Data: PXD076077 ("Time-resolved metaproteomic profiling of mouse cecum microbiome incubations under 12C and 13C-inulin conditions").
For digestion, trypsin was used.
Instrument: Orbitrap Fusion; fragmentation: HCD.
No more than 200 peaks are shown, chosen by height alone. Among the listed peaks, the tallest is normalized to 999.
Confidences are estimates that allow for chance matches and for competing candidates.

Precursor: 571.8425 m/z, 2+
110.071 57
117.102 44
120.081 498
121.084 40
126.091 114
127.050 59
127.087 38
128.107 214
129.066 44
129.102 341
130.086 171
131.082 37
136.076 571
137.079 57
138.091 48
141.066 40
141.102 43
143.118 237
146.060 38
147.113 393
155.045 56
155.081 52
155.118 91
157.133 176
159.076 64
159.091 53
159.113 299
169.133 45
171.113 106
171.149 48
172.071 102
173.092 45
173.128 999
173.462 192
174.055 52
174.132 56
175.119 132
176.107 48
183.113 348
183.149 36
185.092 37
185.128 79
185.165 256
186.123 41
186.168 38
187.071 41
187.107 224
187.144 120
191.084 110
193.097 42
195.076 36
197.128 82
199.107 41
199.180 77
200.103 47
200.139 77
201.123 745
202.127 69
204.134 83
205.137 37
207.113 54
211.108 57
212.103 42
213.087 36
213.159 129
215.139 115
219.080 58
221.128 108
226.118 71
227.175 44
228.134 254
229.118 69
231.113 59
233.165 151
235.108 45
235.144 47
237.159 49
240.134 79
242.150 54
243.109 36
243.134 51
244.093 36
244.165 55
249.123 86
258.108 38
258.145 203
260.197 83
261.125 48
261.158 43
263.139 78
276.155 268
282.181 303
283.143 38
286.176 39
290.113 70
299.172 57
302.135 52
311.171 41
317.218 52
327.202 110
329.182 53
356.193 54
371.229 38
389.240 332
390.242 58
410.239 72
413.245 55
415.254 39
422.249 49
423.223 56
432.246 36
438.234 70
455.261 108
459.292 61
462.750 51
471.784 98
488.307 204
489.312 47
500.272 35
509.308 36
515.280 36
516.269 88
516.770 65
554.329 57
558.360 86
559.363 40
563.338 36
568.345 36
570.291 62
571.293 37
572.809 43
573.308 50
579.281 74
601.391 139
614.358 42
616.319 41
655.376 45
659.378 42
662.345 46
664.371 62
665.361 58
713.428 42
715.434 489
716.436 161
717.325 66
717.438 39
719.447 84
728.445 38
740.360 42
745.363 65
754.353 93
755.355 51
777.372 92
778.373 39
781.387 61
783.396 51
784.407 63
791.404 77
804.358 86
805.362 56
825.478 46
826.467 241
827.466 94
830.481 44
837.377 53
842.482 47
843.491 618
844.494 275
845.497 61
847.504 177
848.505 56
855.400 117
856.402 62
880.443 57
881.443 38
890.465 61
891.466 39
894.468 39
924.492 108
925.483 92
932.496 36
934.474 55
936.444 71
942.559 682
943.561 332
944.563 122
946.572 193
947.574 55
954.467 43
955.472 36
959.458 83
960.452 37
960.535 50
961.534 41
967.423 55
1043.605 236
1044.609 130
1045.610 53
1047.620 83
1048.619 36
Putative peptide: VTVQNLVIEK (99%)
PTMs: none
Theoretical neutral mass: 1141.6707 Da
Precursor error: -0.2 ppm
Explained intensity: 48%
Bonds covered: 9 of 9
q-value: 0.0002
Fragment assignments: 129.102: y(1)-H2O, 130.086: y(1)-NH3, 147.113: y(1), 173.128: a(2), 174.132: a(2) isotope, 183.113: b(2)-H2O, 185.165: internal LV-CO, 186.168: internal LV-CO isotope, 200.139: internal VQ-CO, 201.123: b(2), 202.127: b(2) isotope, 213.159: internal LV, 215.139: internal IE-CO, 228.134: internal VQ, 243.109: internal QN, 243.134: internal IE, 258.145: y(2)-H2O, 276.155: y(2), 282.181: b(3)-H2O, 311.171: internal TVQ-H2O, 327.202: internal NLV, 329.182: internal TVQ, 356.193: internal QNL, 371.229: y(3)-H2O, 389.240: y(3), 390.242: y(3) isotope, 410.239: b(4)-H2O, 413.245: y(7)-H2O^2, 422.249: y(7)^2, 455.261: internal VQNL, 471.784: y(8)^2, 488.307: y(4), 489.312: y(4) isotope, 601.391: y(5), 655.376: b(6), 715.434: y(6), 716.436: y(6) isotope, 717.438: y(6) 2nd isotope, 825.478: y(7)-H2O, 826.467: y(7)-NH3, 827.466: y(7)-NH3 isotope, 843.491: y(7), 844.494: y(7) isotope, 845.497: y(7) 2nd isotope, 942.559: y(8), 943.561: y(8) isotope, 944.563: y(8) 2nd isotope, 1043.605: y(9), 1044.609: y(9) isotope, 1045.610: y(9) 2nd isotope